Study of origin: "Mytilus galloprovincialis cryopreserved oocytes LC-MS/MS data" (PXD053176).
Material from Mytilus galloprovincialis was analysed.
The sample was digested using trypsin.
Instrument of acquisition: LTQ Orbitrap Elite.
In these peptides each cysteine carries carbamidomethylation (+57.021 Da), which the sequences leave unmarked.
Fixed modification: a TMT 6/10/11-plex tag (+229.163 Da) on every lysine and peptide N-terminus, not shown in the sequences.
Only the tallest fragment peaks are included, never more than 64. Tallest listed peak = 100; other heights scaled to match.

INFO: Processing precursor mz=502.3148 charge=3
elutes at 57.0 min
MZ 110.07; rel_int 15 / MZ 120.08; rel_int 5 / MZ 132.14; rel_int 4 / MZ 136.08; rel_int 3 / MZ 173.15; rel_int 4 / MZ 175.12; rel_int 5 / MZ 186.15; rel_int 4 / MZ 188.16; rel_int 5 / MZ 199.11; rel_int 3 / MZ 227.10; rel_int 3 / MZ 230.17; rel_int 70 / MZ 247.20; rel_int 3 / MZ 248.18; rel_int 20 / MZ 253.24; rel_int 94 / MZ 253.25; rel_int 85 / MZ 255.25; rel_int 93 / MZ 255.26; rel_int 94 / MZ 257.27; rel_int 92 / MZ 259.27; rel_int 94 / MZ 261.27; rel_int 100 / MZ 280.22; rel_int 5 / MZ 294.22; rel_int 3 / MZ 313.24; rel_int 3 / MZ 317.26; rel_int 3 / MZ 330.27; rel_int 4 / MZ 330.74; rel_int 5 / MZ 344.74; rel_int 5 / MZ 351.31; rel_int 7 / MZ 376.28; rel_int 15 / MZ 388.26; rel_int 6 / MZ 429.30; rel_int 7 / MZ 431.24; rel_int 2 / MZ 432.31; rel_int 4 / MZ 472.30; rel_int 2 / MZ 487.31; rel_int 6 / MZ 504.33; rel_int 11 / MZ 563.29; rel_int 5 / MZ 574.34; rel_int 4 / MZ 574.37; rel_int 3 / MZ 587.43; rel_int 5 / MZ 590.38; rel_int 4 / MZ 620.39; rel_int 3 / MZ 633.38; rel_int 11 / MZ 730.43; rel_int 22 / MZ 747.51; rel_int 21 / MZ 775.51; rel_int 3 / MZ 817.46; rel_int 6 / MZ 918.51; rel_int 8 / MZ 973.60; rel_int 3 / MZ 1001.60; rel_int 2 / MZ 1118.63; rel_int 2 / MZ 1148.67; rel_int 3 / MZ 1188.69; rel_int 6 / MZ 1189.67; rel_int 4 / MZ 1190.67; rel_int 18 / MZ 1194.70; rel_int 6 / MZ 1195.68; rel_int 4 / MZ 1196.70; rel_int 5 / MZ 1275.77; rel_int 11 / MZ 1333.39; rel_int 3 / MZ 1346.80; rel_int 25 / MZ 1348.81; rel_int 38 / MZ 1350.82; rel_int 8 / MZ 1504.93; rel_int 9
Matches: {"KTSPEQK": 0.90}
Formula: C58[13C]12H120N13[15N]3O19 | Theoretical neutral mass: 1503.9229 Da | Explained intensity: 16% | Cleavages seen: 6 of 6 | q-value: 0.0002 | Residues the ladder does not order: none
Interpreted peaks: 376.28 = y1, 504.33 = y2, 633.38 = y3, 730.43 = y4, 817.46 = y5, 918.51 = y6, 587.43 = b1, 294.22 = b1++, 344.74 = b2++, 775.51 = b3, 388.26 = b3++, 1001.60 = b5, 487.31 = y2-NH3, 1504.93 = precursor, 230.17 = cleaved tag